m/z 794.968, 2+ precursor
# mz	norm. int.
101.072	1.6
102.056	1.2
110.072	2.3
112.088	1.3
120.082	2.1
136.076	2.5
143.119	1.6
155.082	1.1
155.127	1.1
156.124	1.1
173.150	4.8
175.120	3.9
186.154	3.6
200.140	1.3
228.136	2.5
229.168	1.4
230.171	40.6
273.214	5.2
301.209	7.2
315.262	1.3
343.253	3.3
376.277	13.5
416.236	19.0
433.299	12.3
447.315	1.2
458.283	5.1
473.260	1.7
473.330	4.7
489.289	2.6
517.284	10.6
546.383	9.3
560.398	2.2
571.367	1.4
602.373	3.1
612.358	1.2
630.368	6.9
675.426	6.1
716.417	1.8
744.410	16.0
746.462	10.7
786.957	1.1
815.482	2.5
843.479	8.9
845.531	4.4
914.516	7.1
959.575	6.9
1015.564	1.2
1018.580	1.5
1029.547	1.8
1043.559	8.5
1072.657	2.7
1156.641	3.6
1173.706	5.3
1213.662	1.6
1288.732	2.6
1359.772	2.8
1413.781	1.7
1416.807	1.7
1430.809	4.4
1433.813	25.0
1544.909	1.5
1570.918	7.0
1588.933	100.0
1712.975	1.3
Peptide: [TMT6plex]-ADTINVAELGK[TMT6plex] (prob. 0.99)
Modifications: a TMT 6/10/11-plex tag on the N-terminus and a TMT 6/10/11-plex tag on K11; Formula: C64[13C]8H123N15[15N]2O22; Share of listed intensity explained: 77%; Bond coverage: 10 of 10; Protein's organism: Cupriavidus necator; Observed mass: 1587.921 Da; Residues the ladder does not order: none
Assignments: 102.06: immonium E; 200.14: IN-CO internal; 228.14: IN internal; 230.17: intact tag; 273.21: a1; 301.21: b1; 376.28: y1; 416.24: b2; 433.30: y2; 489.29: a3; 517.28: b3; 546.38: y3; 602.37: a4; 612.36: b4-H2O; 630.37: b4; 675.43: y4; 716.42: a5; 744.41: b5; 746.46: y5; 815.48: a6; 843.48: b6; 845.53: y6; 914.52: b7; 959.58: y7; 1015.56: a8; 1043.56: b8; 1072.66: y8; 1156.64: b9; 1173.71: y9; 1213.66: b10; 1288.73: y10; 1588.93: precursor

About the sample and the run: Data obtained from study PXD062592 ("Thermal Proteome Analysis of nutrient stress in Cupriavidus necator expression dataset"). The biological material was derived from Cupriavidus necator H16. Conditions of this sample: strain: H16; material: cells. Protease used: trypsin. Acquired on Q Exactive. Processing: isotope clusters collapsed and converted to charge 1; other peaks left as measured.